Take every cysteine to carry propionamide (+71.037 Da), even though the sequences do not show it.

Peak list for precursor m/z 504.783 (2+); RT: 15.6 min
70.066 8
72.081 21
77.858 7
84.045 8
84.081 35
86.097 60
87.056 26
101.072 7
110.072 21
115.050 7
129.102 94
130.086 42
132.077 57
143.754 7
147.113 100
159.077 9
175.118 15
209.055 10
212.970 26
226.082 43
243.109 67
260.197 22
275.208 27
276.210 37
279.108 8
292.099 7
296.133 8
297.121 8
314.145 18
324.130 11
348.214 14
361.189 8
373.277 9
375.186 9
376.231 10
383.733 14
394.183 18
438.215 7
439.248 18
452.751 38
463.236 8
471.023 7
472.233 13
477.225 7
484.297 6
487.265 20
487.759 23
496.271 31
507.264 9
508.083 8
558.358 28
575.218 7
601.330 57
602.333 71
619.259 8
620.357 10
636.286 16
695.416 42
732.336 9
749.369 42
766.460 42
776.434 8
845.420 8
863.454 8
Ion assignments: 147.113 is y1 +K, 260.197 is y2 +L, 373.277 is y3 +L, 558.358 is y5 +GQ, 695.416 is y6 +H, 348.214 is y6^2, 766.460 is y7 +A, 383.733 is y7^2, 243.109 is b2 +NQ, 314.145 is b3 +A, 636.286 is b6 +HGQ, 749.369 is b7 +L, 375.186 is b7^2, 129.102 is y1-H2O, 130.086 is y1-NH3, 439.248 is y8-NH3^2, 226.082 is b2-NH3, 296.133 is b3-H2O, 297.121 is b3-NH3, 619.259 is b6-NH3, 732.336 is b7-NH3, 845.420 is b8-NH3, 87.056 is a1, 496.271 is prec-NH3^2, 394.183 is internal QAHG, 84.045 is Q-NH3 immonium, 84.081 is K-NH3 immonium, 86.097 is L/I immonium, 101.072 is Q immonium, 110.072 is H immonium
Putative peptide: NQAHGQLLK
Confidence: 99%
Other contenders: none close
Modified residues: none; Chemical formula: C43H73N15O13; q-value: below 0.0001; Organism: Bos taurus; Measured neutral mass: 1007.551 Da; Residues the ladder does not order: N1-Q2, G5-Q6

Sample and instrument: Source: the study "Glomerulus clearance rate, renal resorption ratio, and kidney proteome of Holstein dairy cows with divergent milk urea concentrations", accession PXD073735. Species: Bos taurus. Sample conditions: strain: German Holstein; material: kidney cortex and medulla; medium: total mixed ration, 15% crude protein. Digestion protease: trypsin. Spectra were acquired on Q Exactive HF.